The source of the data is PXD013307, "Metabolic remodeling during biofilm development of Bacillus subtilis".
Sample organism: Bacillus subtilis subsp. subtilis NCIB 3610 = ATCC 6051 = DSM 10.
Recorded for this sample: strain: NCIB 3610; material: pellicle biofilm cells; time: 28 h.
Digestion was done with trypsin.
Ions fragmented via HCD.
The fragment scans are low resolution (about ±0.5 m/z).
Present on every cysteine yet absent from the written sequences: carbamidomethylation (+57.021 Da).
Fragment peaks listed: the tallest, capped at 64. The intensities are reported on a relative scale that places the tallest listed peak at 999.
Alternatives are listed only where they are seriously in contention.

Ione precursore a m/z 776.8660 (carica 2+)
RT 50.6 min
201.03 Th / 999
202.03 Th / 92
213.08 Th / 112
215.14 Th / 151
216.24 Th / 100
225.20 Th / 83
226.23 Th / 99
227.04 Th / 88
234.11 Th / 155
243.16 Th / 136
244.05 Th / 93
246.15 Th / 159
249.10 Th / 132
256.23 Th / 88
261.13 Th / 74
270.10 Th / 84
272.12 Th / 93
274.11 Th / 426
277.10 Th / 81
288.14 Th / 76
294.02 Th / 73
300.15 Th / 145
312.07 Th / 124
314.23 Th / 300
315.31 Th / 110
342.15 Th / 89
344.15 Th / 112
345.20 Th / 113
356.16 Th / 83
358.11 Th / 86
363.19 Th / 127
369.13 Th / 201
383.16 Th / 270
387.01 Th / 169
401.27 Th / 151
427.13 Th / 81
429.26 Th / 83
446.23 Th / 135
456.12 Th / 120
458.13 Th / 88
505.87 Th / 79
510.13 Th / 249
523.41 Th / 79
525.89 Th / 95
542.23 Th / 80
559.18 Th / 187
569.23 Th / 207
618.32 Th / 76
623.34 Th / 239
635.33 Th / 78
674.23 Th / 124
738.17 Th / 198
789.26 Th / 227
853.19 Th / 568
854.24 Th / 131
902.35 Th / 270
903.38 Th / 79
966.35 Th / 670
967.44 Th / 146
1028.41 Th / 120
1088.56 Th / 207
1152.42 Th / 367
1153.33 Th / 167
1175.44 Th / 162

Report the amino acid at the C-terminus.
That is lysine (K).

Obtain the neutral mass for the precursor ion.
It comes to 1551.717 Da, via (m/z − 1.00728) × 2.

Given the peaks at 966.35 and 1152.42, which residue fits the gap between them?
The two peaks differ by 186.07; this matches tryptophan (W), residue mass 186.08.

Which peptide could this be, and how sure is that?
AELSWLDDLM[+15.9949]ESK
Certainty: 99%
Lower-ranked matches: -

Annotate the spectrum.
201.03: b2, 966.35: y8, 853.19: y7, 1152.42: y9, 314.23: b3, 383.16: b4-H2O, 510.13: y4, 623.34: y5, 569.23: b5-H2O, 738.17: y6, 559.18: a5, 1153.33: y9 M+1, 234.11: y2, 401.27: b4, 967.44: y8 M+1, 854.24: y7 M+1, 363.19: y3, 345.20: y3-H2O, 427.13: y7++

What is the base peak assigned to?
The peak at m/z 201.03 is assigned to b2, which represents the first 2 residues (AE), charge 1+.